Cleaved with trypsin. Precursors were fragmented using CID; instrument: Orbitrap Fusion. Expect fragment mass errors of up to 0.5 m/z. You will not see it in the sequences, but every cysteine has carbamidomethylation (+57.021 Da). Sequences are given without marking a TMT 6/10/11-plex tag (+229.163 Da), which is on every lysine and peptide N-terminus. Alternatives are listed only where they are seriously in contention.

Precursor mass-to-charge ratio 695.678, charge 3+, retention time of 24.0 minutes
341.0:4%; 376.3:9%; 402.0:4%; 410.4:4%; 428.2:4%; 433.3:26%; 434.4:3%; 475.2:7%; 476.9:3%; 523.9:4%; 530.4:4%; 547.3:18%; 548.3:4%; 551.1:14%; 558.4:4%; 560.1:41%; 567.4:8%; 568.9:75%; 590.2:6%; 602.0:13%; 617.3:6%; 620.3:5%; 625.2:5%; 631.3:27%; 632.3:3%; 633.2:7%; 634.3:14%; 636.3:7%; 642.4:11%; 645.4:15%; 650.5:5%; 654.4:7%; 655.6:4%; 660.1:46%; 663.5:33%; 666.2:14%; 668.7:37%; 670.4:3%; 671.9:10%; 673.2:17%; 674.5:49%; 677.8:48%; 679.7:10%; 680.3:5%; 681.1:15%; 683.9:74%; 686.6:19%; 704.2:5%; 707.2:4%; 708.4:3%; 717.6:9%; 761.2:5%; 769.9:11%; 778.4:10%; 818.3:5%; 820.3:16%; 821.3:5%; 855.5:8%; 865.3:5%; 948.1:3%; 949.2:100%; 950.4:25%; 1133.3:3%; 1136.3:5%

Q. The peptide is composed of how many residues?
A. Number of residues: 16.

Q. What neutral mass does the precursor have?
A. 2084.012 Da, i.e. (m/z − 1.00728) × 3.

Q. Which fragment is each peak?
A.
ion	m/z
y1	376.3
y2 or y7²⁺	433.3
y8²⁺	476.9
y3-NH3	530.4
y3	547.3
y3 iso1	548.3
b8²⁺	567.4
y10²⁺	568.9
b9-H2O²⁺	602.0
y4-NH3	617.3
b3	620.3
y11²⁺	633.2
y4	634.3
b10-H2O²⁺	645.4
b10²⁺	654.4
b4	707.2
b12-H2O²⁺	717.6
b13²⁺	769.9
y6	778.4
b5	820.3
b5 iso1	821.3

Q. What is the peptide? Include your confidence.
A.
1. M(+15.99)NESLEPSSSSGSNGK (prob. 0.99)